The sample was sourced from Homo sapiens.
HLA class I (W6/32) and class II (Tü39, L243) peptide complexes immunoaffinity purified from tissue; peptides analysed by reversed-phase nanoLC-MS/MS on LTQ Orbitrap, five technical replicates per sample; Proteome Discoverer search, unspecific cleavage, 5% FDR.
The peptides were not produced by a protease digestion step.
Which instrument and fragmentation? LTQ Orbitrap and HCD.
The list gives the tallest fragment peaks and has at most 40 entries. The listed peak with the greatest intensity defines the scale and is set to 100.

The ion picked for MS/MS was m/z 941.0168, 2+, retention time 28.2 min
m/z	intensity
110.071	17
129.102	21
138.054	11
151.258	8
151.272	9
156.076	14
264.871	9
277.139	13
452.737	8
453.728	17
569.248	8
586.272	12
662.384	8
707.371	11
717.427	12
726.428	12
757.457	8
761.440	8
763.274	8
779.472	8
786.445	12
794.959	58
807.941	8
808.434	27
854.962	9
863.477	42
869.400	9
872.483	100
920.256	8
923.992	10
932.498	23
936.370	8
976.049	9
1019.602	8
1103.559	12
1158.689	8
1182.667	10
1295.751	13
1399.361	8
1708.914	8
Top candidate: YEHRIYLQPGRLAKH, near certain
Modified residues: none | Formula: C86H133N27O21 | Theoretical neutral mass: 1880.0169 Da | Error: +1.1 ppm | Bond coverage: 8 of 14 | Source protein: Inter-alpha-trypsin inhibitor heavy chain H2 (ITIH2, P19823) | Location: 194-208 | Taxon: Homo sapiens | Observed mass: 1880.019 Da | Order not fixed by the main ion series: Y1-E2, L7-Q8, P9-R11, L12-K14
Interpreted peaks:
110.071 → imm H
156.076 → y1
569.248 → b4-NH3
586.272 → b4
707.371 → b11²⁺
726.428 → y12²⁺
761.440 → y7-NH3
786.445 → y13-NH3²⁺
794.959 → y13²⁺
854.962 → b14-NH3²⁺
863.477 → b14²⁺
932.498 → prec-NH3²⁺
1019.602 → y9
1103.559 → b8
1182.667 → y10
1295.751 → y11
1708.914 → b14-NH3